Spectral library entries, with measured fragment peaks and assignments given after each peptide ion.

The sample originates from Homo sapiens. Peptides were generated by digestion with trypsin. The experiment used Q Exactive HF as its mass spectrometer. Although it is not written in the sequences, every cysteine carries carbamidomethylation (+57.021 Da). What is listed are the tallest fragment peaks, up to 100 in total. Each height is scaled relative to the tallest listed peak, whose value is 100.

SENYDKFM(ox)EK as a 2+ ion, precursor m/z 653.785
pic 120.080 / 11 = F immonium
pic 126.466 / 8
pic 129.102 / 61 = y1-H2O
pic 130.086 / 13 = y1-NH3
pic 136.076 / 19 = Y immonium
pic 147.113 / 56 = y1
pic 154.050 / 10
pic 171.076 / 19
pic 175.119 / 15
pic 189.087 / 100 = a2
pic 209.250 / 10
pic 217.082 / 84 = b2
pic 244.165 / 17
pic 250.118 / 11
pic 276.153 / 15 = y2
pic 284.807 / 10
pic 294.181 / 11
pic 330.521 / 9
pic 331.125 / 17 = b3
pic 359.193 / 11 = y3-CH4SO
pic 506.258 / 10 = y4-CH4SO
pic 513.749 / 19
pic 536.743 / 9 = y8-H2O++
pic 542.318 / 8
pic 557.378 / 31
pic 570.256 / 16 = y4
pic 621.784 / 10 = p-CH4SO++
pic 645.842 / 18
pic 698.346 / 14
pic 749.382 / 18 = y6-CH4SO
pic 813.381 / 17 = y6
pic 912.432 / 18
pic 976.444 / 11 = y7
pic 1009.461 / 10
pic 1021.482 / 9
pic 1026.475 / 21
pic 1133.589 / 13
P(correct): 99%

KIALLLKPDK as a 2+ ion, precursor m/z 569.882
pic 110.071 / 3
pic 129.092 / 5
pic 129.102 / 100 = y1-H2O
pic 134.622 / 3
pic 136.075 / 6
pic 142.732 / 3
pic 147.113 / 7 = y1
pic 155.117 / 4
pic 157.133 / 3
pic 159.262 / 3
pic 165.614 / 3
pic 175.120 / 3
pic 185.127 / 5
pic 185.332 / 3
pic 197.164 / 17
pic 199.182 / 3
pic 209.252 / 4
pic 230.449 / 3
pic 231.567 / 3
pic 242.185 / 14 = b2
pic 298.212 / 22 = int. IAL
pic 305.975 / 3
pic 310.231 / 3
pic 341.178 / 4 = y3-H2O
pic 359.194 / 21 = y3
pic 383.298 / 4
pic 398.311 / 4
pic 411.297 / 14 = int. IALL
pic 487.288 / 6 = y4
pic 560.876 / 3 = p-H2O++
pic 561.369 / 4 = p-NH3++
pic 600.370 / 6 = y5
pic 635.571 / 3
pic 713.452 / 5 = y6
pic 826.542 / 4 = y7
pic 897.576 / 30 = y8
P(correct): 99%

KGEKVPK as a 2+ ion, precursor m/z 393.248
pic 101.108 / 3 = a1
pic 110.072 / 10
pic 115.087 / 3
pic 116.071 / 4
pic 117.272 / 2
pic 129.092 / 5
pic 129.102 / 100 = y1-H2O
pic 130.086 / 14 = y1-NH3
pic 135.145 / 3
pic 143.118 / 9
pic 147.113 / 27 = y1
pic 161.002 / 10
pic 169.097 / 5 = b2-NH3
pic 169.833 / 2
pic 175.119 / 34
pic 183.149 / 3
pic 220.968 / 4
pic 226.155 / 35 = y2-H2O
pic 227.137 / 2 = y2-NH3
pic 238.976 / 5
pic 240.134 / 5
pic 240.967 / 2
pic 244.166 / 72 = y2
pic 258.143 / 3
pic 297.155 / 4 = b3-H2O
pic 297.682 / 5
pic 306.196 / 9
pic 308.182 / 13
pic 315.165 / 17 = b3
pic 315.687 / 13
pic 329.204 / 3 = y6++
pic 343.169 / 3
pic 343.234 / 3 = y3
pic 355.206 / 9
pic 357.214 / 3 = int. EKV
pic 363.721 / 39
pic 364.212 / 13
pic 372.729 / 4
pic 375.727 / 5
pic 376.219 / 12
pic 376.714 / 3
pic 384.239 / 4 = p-H2O++
pic 384.734 / 46 = p-NH3++
pic 385.227 / 30
pic 386.240 / 3
pic 396.225 / 17
pic 412.215 / 3
pic 414.234 / 54 = int. GEKV
pic 426.233 / 5 = b4-NH3
pic 443.260 / 10 = b4
pic 507.292 / 12
pic 514.332 / 3 = a5
pic 524.320 / 27 = b5-H2O
pic 525.313 / 10 = b5-NH3
pic 542.327 / 15 = b5
pic 570.331 / 15
pic 612.358 / 4
pic 615.358 / 9
pic 657.395 / 30 = y6
P(correct): 98%

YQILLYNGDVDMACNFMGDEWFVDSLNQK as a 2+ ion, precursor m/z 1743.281
pic 101.071 / 4 = Q immonium
pic 101.301 / 4
pic 117.287 / 5
pic 136.075 / 35 = Y immonium
pic 181.097 / 9
pic 183.428 / 4
pic 199.180 / 5 = int. IL-CO
pic 227.175 / 22 = int. IL
pic 243.107 / 4 = int. NQ
pic 275.172 / 8 = y2
pic 290.416 / 4
pic 292.129 / 100 = b2
pic 339.551 / 4
pic 340.259 / 8 = int. ILL
pic 344.122 / 5
pic 355.160 / 6
pic 355.235 / 8 = int. QIL
pic 360.191 / 5
pic 372.185 / 8 = y3-NH3
pic 389.216 / 34 = y3
pic 390.234 / 5
pic 405.214 / 82 = b3
pic 451.290 / 7
pic 490.305 / 6 = a4
pic 501.274 / 5 = b4-NH3
pic 502.297 / 7 = y4
pic 518.298 / 34 = b4
pic 586.360 / 4
pic 589.331 / 43 = y5
pic 603.385 / 6 = a5
pic 631.380 / 17 = b5
pic 681.361 / 8
pic 704.359 / 44 = y6
pic 705.345 / 6
pic 708.051 / 4
pic 803.427 / 26 = y7
pic 845.914 / 4
pic 950.493 / 29 = y8
pic 951.480 / 5
pic 1136.567 / 15 = y9
pic 1265.601 / 8 = y10
pic 1437.647 / 20 = y12
pic 1438.080 / 5
pic 1438.612 / 8
pic 1799.620 / 4
P(correct): 99%